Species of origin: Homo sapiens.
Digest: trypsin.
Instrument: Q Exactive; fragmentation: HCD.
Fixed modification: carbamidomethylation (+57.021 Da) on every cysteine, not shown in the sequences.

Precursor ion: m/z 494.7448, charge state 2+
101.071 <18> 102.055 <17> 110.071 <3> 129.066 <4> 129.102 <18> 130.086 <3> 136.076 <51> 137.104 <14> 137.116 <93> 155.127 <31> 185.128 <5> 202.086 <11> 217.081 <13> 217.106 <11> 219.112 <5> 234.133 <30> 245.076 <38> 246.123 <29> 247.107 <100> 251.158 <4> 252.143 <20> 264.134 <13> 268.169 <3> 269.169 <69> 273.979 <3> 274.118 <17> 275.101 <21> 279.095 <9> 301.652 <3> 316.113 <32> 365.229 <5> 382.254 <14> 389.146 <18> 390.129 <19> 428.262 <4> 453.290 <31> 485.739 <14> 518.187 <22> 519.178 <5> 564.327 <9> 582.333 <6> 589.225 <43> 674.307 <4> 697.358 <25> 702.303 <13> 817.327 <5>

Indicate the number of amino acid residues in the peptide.
Number of residues: 8.

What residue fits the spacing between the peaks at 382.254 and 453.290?
The interval measures 71.036 and matches alanine (A), residue mass 71.037.

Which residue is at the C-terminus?
K, that is, lysine.

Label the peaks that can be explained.
101.07  a1
102.06  imm E
136.08  imm Y
137.12  y1-H2O
155.13  y1
185.13  internal AL
217.08  internal DE-CO
245.08  internal DE
251.16  y2-H2O
252.14  y2-NH3
264.13  a2
269.17  y2
274.12  b2-H2O
275.10  b2-NH3
279.10  internal YD
316.11  internal DEA
365.23  y3-NH3
382.25  y3
389.15  b3-H2O
390.13  b3-NH3
453.29  y4
485.74  prec-H2O 2+
518.19  b4-H2O
564.33  y5-H2O
582.33  y5
589.23  b5-H2O
697.36  y6
702.30  b6-H2O

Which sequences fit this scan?
QYDEALNK[Label:13C(6)15N(2)]
Reliability: 99%

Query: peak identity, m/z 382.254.
Peak at m/z 382.254, assigned y3: the last 3 residues (LNK), charge 1+.